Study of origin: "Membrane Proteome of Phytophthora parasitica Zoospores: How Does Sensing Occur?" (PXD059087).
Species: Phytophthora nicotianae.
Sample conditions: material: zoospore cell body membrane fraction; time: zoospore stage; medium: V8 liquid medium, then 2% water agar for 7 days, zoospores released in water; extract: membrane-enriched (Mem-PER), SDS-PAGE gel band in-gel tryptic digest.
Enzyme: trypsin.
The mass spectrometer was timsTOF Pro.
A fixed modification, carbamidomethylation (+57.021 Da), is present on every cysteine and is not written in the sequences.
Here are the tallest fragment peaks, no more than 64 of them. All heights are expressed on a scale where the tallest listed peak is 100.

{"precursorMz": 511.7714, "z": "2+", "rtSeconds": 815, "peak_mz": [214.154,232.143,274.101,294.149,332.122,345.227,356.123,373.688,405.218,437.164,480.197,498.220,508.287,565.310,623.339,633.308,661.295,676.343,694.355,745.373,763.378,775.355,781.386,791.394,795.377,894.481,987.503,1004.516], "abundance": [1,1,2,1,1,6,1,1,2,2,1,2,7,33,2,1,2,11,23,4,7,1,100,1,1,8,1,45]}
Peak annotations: 232.143 = y2 | 345.227 = y3 | 508.287 = y4 | 565.310 = y5 | 694.355 = y6 | 781.386 = y7 | 894.481 = y8 | 791.394 = b7 | 676.343 = y6-H2O | 763.378 = y7-H2O | 498.220 = b5-NH3 | 661.295 = b6-NH3 | 214.154 = a2
Candidates:
  QISEGYIGR 0.99
Mods: none
Formula: C44H71N13O15
Error: +8.8 ppm
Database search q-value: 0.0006
Precursor neutral mass: 1021.528 Da
Order not shown by the fragments: G8-R9